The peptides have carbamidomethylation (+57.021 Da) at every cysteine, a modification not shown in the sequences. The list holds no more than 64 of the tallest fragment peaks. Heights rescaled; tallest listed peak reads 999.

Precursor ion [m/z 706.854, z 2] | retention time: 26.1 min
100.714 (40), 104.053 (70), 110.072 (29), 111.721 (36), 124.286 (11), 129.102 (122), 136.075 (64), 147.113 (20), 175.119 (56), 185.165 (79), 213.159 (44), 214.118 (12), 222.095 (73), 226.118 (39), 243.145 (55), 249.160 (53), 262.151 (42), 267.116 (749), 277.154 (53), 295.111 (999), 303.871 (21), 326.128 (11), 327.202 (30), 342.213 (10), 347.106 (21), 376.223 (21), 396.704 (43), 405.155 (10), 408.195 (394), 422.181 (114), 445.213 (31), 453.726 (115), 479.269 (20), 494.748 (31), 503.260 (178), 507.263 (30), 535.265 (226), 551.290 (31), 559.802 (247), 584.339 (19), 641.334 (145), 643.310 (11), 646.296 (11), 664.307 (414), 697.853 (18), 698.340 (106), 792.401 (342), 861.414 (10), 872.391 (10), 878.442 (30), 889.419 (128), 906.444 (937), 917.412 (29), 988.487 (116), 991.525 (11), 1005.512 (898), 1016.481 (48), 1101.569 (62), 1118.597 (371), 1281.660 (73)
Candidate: MYIVNKEICSR (confidence 0.99)
Chemical formula: C60H101N17O18S2; Monoisotopic mass: 1411.6952 Da; Share of listed intensity explained: 93%; Bonds covered: 10 of 10; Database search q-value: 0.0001; Protein match: Microfibrillar-associated protein 5 (MFAP5, Q13361); Observed mass: 1411.693 Da; Order not fixed by the main ion series: none
Peaks accounted for:
104.053	immonium M
136.075	immonium Y
175.119	y1
185.165	int. IV-CO
213.159	int. IV
214.118	int. VN
243.145	int. NK
249.160	int. YI-CO
262.151	y2
267.116	a2
277.154	int. YI
295.111	b2
327.202	int. IVN
342.213	int. VNK
376.223	int. YIV
396.704	y6++
405.155	y3-NH3
408.195	b3
422.181	y3
445.213	y7-NH3++
453.726	y7++
479.269	a4
494.748	y8-NH3++
503.260	y8++
507.263	b4
535.265	y4
551.290	y9-NH3++
559.802	y9++
641.334	y10++
646.296	y5-H2O
664.307	y5
697.853	p-H2O++
698.340	p-NH3++
792.401	y6
861.414	b7-NH3
878.442	b7
889.419	y7-NH3
906.444	y7
988.487	y8-NH3
991.525	b8
1005.512	y8
1101.569	y9-NH3
1118.597	y9
1281.660	y10

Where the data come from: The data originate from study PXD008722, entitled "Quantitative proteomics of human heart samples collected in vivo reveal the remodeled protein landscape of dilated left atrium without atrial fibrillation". Source species: Homo sapiens. Conditions of this sample: material: right atrium biopsy; clinical group: mitral valve regurgitation; fraction: 7. The protease used was trypsin. Fragmentation: HCD; instrument: Q Exactive.